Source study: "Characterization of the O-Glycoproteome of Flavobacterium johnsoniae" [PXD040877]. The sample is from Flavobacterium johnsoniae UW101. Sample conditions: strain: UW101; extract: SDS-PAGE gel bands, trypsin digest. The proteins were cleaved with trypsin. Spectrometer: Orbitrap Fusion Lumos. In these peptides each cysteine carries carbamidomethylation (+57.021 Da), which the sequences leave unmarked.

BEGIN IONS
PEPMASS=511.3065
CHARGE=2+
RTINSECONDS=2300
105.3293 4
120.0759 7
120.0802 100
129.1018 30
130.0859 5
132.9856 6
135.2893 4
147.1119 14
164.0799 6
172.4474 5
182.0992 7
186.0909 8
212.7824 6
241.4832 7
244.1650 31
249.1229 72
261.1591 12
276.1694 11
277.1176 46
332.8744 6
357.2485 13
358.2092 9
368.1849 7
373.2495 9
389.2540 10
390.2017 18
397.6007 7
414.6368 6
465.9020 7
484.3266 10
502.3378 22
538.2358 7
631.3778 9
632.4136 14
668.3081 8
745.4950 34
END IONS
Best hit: FELFKLPK [confident, 99%]
Theoretical neutral mass: 1020.6008 Da | Precursor error: -2.3 ppm | Share of listed intensity explained: 77% | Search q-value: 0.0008 | Protein match: Saccharopine dehydrogenase [NAD(+), L-lysine-forming] (Fjoh_4787, A5FAH7) | Protein's organism: Flavobacterium johnsoniae | Residues whose order the peaks leave open: F1-E2, F4-K5
Fragment matches: 120.08 is imm F, 249.12 is a2, 277.12 is b2, 745.50 is y6, 244.17 is y2, 129.10 is y1-H2O, 502.34 is internal LFKL, 390.20 is b3, 147.11 is y1, 632.41 is y5, 357.25 is y3, 261.16 is internal LF, 276.17 is internal FK, 389.25 is internal LFK, 373.25 is y6++, 130.09 is y1-NH3